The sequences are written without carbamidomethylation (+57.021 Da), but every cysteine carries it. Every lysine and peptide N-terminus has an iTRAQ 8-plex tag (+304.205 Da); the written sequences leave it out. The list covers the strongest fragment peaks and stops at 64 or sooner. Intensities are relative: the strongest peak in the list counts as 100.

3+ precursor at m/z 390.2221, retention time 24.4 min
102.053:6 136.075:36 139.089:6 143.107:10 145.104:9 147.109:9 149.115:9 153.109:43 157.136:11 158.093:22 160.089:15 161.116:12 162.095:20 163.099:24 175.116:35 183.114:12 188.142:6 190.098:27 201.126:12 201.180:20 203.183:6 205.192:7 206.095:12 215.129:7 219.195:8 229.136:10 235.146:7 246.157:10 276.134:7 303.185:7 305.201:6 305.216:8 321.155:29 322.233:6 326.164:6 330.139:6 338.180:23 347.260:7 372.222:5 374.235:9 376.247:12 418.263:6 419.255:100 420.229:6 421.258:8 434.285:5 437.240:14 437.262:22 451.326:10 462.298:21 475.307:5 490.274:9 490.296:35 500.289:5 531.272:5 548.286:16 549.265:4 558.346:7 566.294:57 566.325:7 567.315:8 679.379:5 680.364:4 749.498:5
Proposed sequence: NALEVYR (confidence 95%)
Chemical formula: C45[13C]7H85N14[15N]O15; Theoretical neutral mass: 1167.6555 Da; Error: -9.4 ppm; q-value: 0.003; Observed mass: 1167.644 Da
Labelled peaks:
136.075,imm(Y)
158.093,y1-17
175.116,y1
321.155,y2-17
338.180,y2
419.255,b1
420.229,y3-17
462.298,a2
490.296,b2
548.286,y4-18
549.265,y4-17
566.294,y4
679.379,y5

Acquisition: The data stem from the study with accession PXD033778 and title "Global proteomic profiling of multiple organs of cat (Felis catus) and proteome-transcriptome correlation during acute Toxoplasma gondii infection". The material is from Felis catus. Conditions of this sample: time: 7 days post-infection. Protein digestion was performed with trypsin. The mass spectrometer was TripleTOF 5600.